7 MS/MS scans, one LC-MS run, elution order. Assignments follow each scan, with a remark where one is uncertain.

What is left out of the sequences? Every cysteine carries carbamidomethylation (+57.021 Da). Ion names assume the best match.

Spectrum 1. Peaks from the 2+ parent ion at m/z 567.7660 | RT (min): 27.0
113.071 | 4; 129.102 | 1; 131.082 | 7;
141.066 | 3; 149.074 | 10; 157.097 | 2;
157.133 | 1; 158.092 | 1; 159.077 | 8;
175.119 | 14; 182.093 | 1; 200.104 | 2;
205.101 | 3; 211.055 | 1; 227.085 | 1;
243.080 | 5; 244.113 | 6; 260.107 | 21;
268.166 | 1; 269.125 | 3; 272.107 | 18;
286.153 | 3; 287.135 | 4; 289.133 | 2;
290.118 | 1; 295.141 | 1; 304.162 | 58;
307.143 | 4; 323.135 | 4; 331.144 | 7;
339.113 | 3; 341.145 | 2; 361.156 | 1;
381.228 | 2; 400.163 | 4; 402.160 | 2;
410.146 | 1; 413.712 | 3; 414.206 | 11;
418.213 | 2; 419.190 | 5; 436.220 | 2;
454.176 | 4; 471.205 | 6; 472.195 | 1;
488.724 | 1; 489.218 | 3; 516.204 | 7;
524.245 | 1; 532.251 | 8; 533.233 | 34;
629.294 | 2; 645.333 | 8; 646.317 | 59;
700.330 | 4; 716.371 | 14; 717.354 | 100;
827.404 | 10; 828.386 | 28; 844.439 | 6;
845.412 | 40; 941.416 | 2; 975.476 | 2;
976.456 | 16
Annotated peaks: 175.119 y(1) +R; 304.162 y(2) +E; 419.190 y(3) +N(deam); 533.233 y(4) +N; 646.317 y(5) +I; 717.354 y(6) +A; 845.412 y(7) +Q; 976.456 y(8) +M; 159.077 b(2) +GT; 290.118 b(3) +M; 489.218 b(5) +QA; 158.092 y(1)-NH3; 286.153 y(2)-H2O; 287.135 y(2)-NH3; 402.160 y(3)-NH3; 516.204 y(4)-NH3; 629.294 y(5)-NH3; 700.330 y(6)-NH3; 827.404 y(7)-H2O; 828.386 y(7)-NH3; 414.206 y(7)-H2O²⁺; 141.066 b(2)-H2O; 272.107 b(3)-H2O; 400.163 b(4)-H2O; 471.205 b(5)-H2O; 131.082 a(2); 200.104 internal-QA; 260.107 internal-MQ; 331.144 internal-MQA; 361.156 internal-TMQ
First choice: GTMQAINN(deam)ER
Est. probability: 99%
Mass error: +3.5 ppm
Explained intensity: 81%
Source protein: 5-hydroxytryptamine receptor 2C (HTR2C, P28335)
Residues: 298-307

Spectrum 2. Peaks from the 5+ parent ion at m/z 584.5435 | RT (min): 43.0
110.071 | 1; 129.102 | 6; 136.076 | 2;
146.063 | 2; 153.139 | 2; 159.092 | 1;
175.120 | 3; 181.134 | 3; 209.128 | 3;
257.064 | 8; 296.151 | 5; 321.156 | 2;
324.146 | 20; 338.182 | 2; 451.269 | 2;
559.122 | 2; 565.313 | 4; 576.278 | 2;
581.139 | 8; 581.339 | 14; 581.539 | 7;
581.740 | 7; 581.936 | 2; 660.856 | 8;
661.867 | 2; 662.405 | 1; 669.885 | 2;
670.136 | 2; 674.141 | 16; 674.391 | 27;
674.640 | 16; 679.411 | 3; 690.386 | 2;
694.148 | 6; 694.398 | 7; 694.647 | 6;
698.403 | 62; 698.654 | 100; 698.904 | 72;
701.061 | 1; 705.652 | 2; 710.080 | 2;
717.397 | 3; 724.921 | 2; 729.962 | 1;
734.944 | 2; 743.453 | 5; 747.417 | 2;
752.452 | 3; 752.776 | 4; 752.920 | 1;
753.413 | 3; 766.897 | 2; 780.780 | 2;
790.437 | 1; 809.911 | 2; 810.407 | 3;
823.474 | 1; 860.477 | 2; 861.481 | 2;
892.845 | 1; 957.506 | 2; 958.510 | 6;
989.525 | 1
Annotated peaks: 175.120 y(1) +R; 338.182 y(2) +Y; 451.269 y(3) +I; 565.313 y(4) +N; 660.856 y(11)²⁺; 717.397 y(12)²⁺ +L; 752.920 y(13)²⁺ +A; 743.453 b(14)²⁺; 752.452 b(21)³⁺; 823.474 b(23)³⁺ +VN; 321.156 y(2)-NH3; 209.128 b(2)-NH3; 734.944 b(14)-NH3²⁺; 581.139 parent-NH3⁵⁺; 136.076 imm Y; 581.339 parent-NH3⁵⁺ 13C; 581.539 parent-NH3⁵⁺ 13C2; 581.740 parent-NH3⁵⁺ 13C3
First choice: KPPVRQIPRVAATALSGRELNVNIYR
Est. probability: 90%
Mass error: +2.9 ppm
Explained intensity: 16%
Source protein: 5-hydroxytryptamine receptor 2C (HTR2C, P28335)
Residues: 392-417

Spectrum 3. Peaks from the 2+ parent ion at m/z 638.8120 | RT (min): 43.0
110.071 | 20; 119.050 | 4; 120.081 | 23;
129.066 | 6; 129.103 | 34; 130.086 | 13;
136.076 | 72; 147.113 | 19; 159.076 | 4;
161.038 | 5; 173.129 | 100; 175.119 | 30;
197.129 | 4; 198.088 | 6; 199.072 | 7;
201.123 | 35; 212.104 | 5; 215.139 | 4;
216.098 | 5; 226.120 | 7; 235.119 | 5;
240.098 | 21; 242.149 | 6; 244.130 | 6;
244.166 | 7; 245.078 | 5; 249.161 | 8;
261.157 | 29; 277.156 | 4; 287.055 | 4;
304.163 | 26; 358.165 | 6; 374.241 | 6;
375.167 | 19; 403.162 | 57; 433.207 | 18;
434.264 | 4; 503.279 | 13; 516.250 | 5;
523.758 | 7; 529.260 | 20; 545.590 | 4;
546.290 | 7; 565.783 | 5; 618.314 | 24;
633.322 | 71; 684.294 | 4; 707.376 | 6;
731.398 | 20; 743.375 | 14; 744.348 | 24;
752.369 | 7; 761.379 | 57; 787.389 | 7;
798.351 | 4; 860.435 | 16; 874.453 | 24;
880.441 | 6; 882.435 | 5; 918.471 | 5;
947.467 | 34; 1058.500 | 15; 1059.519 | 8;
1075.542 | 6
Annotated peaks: 147.113 y(1) +K; 261.157 y(2) +N; 374.241 y(3) +I; 503.279 y(4) +E; 618.314 y(5) +D; 731.398 y(6) +L; 860.435 y(7) +E; 947.467 y(8) +S; 1075.542 y(9) +Q; 201.123 b(2) +SL; 129.103 y(1)-H2O; 130.086 y(1)-NH3; 244.130 y(2)-NH3; 1058.500 y(9)-NH3; 529.260 y(9)-H2O²⁺; 173.129 a(2); 358.165 internal-ELD
First choice: SLQSELDEINK isolated at M+1
Est. probability: 45%
Next best: SLQ(deam)SELDEINK 40%
The 1 Da shift has two readings: isotope or deamidation.
Source protein: Occludin (OCLN, Q16625)
Residues: 445-455

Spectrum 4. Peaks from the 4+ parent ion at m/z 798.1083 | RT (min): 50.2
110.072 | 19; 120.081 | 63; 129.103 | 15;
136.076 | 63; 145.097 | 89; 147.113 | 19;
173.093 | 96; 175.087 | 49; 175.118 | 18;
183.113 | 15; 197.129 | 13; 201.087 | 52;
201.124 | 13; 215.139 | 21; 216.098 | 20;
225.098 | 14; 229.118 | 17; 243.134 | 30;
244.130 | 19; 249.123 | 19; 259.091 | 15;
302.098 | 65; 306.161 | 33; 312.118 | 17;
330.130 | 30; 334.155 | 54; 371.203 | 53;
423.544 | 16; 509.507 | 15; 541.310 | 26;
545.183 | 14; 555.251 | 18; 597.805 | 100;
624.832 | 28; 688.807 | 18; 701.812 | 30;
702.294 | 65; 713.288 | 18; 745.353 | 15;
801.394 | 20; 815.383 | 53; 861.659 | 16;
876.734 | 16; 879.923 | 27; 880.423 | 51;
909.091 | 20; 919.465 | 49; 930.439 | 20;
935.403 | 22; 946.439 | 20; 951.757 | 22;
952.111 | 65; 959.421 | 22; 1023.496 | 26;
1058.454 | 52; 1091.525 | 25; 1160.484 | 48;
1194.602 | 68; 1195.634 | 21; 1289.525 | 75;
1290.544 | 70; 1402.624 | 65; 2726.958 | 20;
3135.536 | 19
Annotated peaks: 147.113 y(1) +K; 371.203 y(3) +SH; 541.310 y(5) +GI; 801.394 y(7) +ME; 930.439 y(8) +E; 1160.484 y(10) +DD; 1289.525 y(11) +E; 1402.624 y(12) +I; 701.812 y(12)²⁺; 959.421 y(17)²⁺; 173.093 b(2) +TA; 244.130 b(3) +A; 702.294 b(7); 815.383 b(8) +I; 129.103 y(1)-H2O; 1058.454 y(19)-NH3²⁺; 555.251 b(6)-H2O; 145.097 a(2); 312.118 internal-EAE-H2O; 330.130 internal-EAE; 110.072 imm H
First choice: TAAEAEEILENTN(deam)GDDLIEDDEMEGISHK
Est. probability: 45%
Next best: TAAEAEEILENTNGDDLIEDDEMEGISHK isolated at M+1 40%
The 1 Da shift has two readings: isotope or deamidation.
Source protein: HEAT repeat-containing protein 3 (HEATR3, Q7Z4Q2)
Residues: 305-333

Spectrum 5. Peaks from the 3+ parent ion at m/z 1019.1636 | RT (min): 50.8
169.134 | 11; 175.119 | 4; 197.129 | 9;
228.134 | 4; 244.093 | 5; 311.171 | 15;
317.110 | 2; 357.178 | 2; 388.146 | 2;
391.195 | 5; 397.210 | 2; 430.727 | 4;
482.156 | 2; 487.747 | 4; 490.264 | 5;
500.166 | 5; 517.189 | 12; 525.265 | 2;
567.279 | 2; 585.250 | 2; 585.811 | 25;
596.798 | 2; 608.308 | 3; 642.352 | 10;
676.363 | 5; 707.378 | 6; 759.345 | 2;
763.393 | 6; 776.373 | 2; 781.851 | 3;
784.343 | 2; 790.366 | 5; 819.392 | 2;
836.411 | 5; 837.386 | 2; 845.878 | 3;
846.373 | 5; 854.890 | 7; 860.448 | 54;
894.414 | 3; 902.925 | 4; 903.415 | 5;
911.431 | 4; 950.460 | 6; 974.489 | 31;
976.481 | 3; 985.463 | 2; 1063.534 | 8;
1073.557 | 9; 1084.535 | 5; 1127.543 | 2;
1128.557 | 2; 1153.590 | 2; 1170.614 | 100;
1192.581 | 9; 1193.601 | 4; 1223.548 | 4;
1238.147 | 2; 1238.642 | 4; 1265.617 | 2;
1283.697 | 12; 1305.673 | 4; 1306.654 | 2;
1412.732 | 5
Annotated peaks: 175.119 y(1) +R; 391.195 y(3) +SE; 490.264 y(4) +V; 676.363 y(6) +SV; 763.393 y(7) +S; 860.448 y(8) +P; 430.727 y(8)²⁺; 974.489 y(9) +N; 487.747 y(9)²⁺; 1073.557 y(10) +V; 1170.614 y(11) +P; 585.811 y(11)²⁺; 1283.697 y(12) +L; 642.352 y(12)²⁺; 1412.732 y(13) +E; 388.146 b(4); 517.189 b(5) +E; 784.343 b(8) +PGI; 1153.590 y(11)-NH3; 1063.534 y(19)-NH3²⁺; 1127.543 y(20)-H2O²⁺; 500.166 b(5)-NH3; 1223.548 b(12)-CH4SO; 169.134 internal-PV-CO; 197.129 internal-PV; 228.134 internal-QV; 244.093 internal-NE; 311.171 internal-PVN; 317.110 internal-SDN; 357.178 internal-QVE; 397.210 internal-EPGI
First choice: ASDNEPGIEM(ox)QVENLELPVNPSSVVSER
Est. probability: 90%
Mass error: +7.8 ppm
Explained intensity: 76%
Source protein: 5-hydroxytryptamine receptor 2C (HTR2C, P28335)
Residues: 427-454

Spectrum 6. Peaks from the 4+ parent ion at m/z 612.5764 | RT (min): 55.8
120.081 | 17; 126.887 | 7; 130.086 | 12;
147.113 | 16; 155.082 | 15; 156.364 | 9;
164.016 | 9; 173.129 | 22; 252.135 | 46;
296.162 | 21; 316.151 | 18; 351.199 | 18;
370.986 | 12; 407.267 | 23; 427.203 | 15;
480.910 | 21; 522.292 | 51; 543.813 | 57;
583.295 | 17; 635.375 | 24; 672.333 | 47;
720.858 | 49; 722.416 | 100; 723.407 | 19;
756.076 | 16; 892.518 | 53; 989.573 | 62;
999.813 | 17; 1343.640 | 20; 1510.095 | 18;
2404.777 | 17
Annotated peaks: 147.113 y(1) +K; 407.267 y(3) +FL; 522.292 y(4) +D; 635.375 y(5) +L; 722.416 y(6) +S; 892.518 y(8) +GL; 989.573 y(9) +P; 543.813 y(10)²⁺ +P; 130.086 y(1)-NH3; 296.162 b(3)-NH3; 427.203 b(4)-NH3; 1343.640 b(12)-NH3; 672.333 b(12)-NH3²⁺; 720.858 b(13)-NH3²⁺; 155.082 internal-PG; 252.135 internal-PPG; 316.151 internal-SLD; 120.081 imm F
First choice: QALMLLHGHTEEPPGLSLDFLK isolated at M+1
Est. probability: 85%
Explained intensity: 76%
Source protein: 5-hydroxytryptamine receptor 2C (HTR2C, P28335)
Residues: 244-265

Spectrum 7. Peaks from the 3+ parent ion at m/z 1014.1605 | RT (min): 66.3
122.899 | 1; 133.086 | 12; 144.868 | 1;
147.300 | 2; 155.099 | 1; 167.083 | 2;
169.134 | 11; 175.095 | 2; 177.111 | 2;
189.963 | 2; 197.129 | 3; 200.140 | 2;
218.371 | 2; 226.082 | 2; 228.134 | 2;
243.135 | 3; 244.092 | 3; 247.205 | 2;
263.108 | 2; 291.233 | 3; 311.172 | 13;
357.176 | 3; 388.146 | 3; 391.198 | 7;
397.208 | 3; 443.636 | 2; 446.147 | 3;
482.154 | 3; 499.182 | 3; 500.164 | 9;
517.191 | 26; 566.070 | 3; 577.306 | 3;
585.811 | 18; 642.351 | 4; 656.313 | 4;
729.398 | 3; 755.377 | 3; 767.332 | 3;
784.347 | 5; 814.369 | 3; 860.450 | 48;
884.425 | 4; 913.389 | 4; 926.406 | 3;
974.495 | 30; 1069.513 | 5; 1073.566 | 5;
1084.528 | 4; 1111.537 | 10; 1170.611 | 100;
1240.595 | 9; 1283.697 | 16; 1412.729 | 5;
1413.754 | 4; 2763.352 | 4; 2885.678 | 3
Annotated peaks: 391.198 y(3) +SER; 860.450 y(8); 974.495 y(9) +N; 1073.566 y(10) +V; 1170.611 y(11) +P; 585.811 y(11)²⁺; 1283.697 y(12) +L; 642.351 y(12)²⁺; 1412.729 y(13) +E; 388.146 b(4); 517.191 b(5) +E; 784.347 b(8) +PGI; 913.389 b(9) +E; 577.306 y(11)-NH3²⁺; 499.182 b(5)-H2O; 500.164 b(5)-NH3; 767.332 b(8)-NH3; 169.134 internal-PV-CO; 197.129 internal-PV; 200.140 internal-QV-CO; 226.082 internal-NE-H2O; 228.134 internal-QV; 243.135 internal-IE; 244.092 internal-NE; 311.172 internal-PVN; 357.176 internal-QVE; 397.208 internal-EPGI; 656.313 internal-PGIEMQ
First choice: ASDNEPGIEMQVENLELPVNPSSVVSER isolated at M+1
Est. probability: 90%
Explained intensity: 78%
Source protein: 5-hydroxytryptamine receptor 2C (HTR2C, P28335)
Residues: 427-454

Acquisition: The sample was prepared from Homo sapiens. For digestion, trypsin was used. Fragmentation by HCD.